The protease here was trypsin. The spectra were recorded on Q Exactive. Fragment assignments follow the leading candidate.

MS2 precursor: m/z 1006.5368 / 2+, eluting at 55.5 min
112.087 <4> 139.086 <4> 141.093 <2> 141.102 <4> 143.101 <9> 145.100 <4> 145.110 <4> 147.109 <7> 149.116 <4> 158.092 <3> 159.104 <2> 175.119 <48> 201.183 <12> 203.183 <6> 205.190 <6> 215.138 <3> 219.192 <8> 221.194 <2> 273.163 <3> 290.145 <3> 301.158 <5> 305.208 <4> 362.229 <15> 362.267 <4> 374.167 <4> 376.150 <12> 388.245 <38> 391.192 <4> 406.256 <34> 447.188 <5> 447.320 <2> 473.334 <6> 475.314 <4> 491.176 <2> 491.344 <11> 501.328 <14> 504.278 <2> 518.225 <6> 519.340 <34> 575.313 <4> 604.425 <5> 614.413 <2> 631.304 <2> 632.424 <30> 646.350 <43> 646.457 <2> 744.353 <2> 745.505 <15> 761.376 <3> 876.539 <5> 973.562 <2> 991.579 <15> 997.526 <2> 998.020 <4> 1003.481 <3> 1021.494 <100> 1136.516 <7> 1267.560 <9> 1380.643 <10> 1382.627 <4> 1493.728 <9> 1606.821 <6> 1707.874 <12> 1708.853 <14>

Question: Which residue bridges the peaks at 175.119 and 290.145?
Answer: The gap is 115.026, which matches aspartate (D), residue mass 115.027.

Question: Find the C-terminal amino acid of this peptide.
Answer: R, arginine.

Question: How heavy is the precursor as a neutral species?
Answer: The m/z less the proton mass (1.00728), all multiplied by 2, is 2011.059 Da.

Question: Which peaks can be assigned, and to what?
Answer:
175.119 → y1
290.145 → y2
391.192 → y3
504.278 → y4
575.313 → y5
646.350 → y6
761.376 → y7
1021.494 → y9
1136.516 → y10
1267.560 → y11
1380.643 → y12
1493.728 → y13
1606.821 → y14
406.256 → b1
519.340 → b2
632.424 → b3
745.505 → b4
876.539 → b5
991.579 → b6
158.092 → y1-NH3
374.167 → y3-NH3
744.353 → y7-NH3
1003.481 → y9-H2O
501.328 → b2-H2O
614.413 → b3-H2O
973.562 → b6-H2O
491.344 → a2
604.425 → a3
997.526 → prec-H2O++
998.020 → prec-NH3++
215.138 → internal-LT
376.150 → internal-DPY
447.188 → internal-PYDA
491.176 → internal-DPYD
518.225 → internal-PYDAA
631.304 → internal-PYDAAL
112.087 → imm. R-NH3

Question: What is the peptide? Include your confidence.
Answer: {"(+304.21)-TIILMDPYDAALTDR": "99%"}

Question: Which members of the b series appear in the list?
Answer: b1, b2, b3, b4, b5 and b6.

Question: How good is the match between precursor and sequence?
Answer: The deviation from the calculated m/z of 1006.5374 is -0.6 ppm.